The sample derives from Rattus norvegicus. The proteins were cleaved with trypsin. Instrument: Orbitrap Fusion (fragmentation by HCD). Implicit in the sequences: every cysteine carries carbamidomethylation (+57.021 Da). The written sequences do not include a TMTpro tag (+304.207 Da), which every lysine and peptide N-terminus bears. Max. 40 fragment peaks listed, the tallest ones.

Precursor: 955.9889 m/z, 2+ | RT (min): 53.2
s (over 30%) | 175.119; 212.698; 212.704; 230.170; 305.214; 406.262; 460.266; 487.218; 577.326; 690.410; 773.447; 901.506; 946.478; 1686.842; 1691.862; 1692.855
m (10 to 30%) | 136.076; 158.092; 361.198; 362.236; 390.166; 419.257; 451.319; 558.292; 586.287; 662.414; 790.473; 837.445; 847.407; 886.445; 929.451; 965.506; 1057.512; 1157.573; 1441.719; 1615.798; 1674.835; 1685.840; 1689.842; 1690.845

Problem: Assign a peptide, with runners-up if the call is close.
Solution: TGNLM(+15.99)QPPYEVWR
Conf.: very strong, 99%
Alternatives: nothing close

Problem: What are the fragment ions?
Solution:
* 946.478 = y7
* 577.326 = b3
* 487.218 = int PPYE
* 305.214 = whole tag
* 175.119 = y1
* 460.266 = y3
* 690.410 = b4
* 901.506 = b6-CH4SO
* 406.262 = b1
* 773.447 = b5-CH4SO
* 586.287 = int PPYEV
* 1441.719 = y12-CH4SO
* 662.414 = a4
* 929.451 = y7-NH3
* 1157.573 = y9-CH4SO
* 158.092 = y1-NH3
* 390.166 = int PYE
* 837.445 = b5
* 1057.512 = y8-NH3
* 361.198 = y2
* 136.076 = imm(Y)
* 965.506 = b6